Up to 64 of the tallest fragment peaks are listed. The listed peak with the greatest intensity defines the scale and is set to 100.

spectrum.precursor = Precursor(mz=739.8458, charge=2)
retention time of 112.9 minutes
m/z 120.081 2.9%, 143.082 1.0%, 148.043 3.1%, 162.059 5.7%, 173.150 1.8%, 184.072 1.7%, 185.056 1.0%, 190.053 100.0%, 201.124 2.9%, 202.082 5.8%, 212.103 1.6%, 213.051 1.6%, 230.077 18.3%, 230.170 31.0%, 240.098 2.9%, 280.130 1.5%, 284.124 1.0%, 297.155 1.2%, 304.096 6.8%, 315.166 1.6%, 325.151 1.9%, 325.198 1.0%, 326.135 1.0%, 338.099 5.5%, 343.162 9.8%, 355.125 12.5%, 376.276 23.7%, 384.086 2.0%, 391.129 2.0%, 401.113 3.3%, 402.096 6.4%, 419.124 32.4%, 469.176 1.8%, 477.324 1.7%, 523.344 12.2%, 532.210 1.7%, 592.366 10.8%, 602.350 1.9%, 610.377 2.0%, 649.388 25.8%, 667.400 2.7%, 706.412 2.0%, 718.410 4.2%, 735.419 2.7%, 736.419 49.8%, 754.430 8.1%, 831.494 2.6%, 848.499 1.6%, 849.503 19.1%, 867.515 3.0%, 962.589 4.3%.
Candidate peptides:
  [Acetyl]-M[Oxidation]NDLLS[Phospho]GSFK[TMT6plex] - 60%
  [Acetyl]-M[Oxidation]NDLLSGS[Phospho]FK[TMT6plex] - 40%
Precursor neutral mass: 1477.677 Da
Fragment matches for the first candidate: 190.053 is b1 | 736.419 is y5-H3PO4 | 419.124 is b3 | 230.170 is intact tag | 649.388 is y4-H2O | 376.276 is y1 | 849.503 is y6-H3PO4 | 230.077 is int ND | 355.125 is b3-CH4SO | 523.344 is y2 | 592.366 is y3-H2O | 343.162 is int NDL | 304.096 is b2 | 402.096 is b3-NH3 | 202.082 is int ND-CO | 162.059 is a1 | 962.589 is y7-H3PO4 | 401.113 is b3-H2O | 240.098 is b2-CH4SO | 120.081 is immonium F | 667.400 is y4 | 610.377 is y3 | 391.129 is a3 | 532.210 is b4

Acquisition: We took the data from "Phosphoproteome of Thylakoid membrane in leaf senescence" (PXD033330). Sampled organism(s): Arabidopsis thaliana. The digest was prepared with trypsin. Measurements were performed with Q Exactive as the instrument.